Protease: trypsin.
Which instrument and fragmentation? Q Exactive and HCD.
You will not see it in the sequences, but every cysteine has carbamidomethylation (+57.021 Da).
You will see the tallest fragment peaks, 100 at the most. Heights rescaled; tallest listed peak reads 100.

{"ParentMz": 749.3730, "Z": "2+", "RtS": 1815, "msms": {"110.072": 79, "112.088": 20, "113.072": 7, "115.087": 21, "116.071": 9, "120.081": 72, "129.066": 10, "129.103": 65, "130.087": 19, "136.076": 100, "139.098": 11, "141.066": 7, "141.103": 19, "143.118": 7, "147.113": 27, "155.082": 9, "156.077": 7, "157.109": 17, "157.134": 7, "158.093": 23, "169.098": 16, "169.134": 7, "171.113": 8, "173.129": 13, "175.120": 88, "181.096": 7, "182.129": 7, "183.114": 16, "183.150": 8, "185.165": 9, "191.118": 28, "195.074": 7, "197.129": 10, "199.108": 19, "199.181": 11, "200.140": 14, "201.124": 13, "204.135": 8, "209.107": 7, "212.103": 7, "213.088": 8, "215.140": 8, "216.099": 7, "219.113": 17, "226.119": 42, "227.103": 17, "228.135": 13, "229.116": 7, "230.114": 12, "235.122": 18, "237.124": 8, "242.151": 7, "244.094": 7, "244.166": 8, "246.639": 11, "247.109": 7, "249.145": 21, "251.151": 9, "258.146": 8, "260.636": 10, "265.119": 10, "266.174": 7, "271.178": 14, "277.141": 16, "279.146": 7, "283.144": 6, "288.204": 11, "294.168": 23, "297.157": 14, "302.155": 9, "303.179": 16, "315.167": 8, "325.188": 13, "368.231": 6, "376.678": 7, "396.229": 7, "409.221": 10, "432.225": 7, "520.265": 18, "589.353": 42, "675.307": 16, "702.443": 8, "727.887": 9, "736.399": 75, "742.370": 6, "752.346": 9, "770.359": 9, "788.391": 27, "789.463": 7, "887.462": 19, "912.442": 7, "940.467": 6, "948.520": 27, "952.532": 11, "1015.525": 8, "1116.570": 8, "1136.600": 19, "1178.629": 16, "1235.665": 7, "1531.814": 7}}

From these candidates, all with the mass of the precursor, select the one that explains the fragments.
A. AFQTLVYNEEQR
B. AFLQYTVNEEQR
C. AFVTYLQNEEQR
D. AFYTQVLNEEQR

D, which is AFYTQVLNEEQR.

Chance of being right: 99%
Peaks accounted for:
112.088,immonium R-NH3
120.081,immonium F
136.076,immonium Y
157.109,y1-H2O
158.093,y1-NH3
175.120,y1
191.118,a2
219.113,b2
303.179,y2
432.225,y3
675.307,y5
788.391,y6
887.462,y7
1015.525,y8
1116.570,y9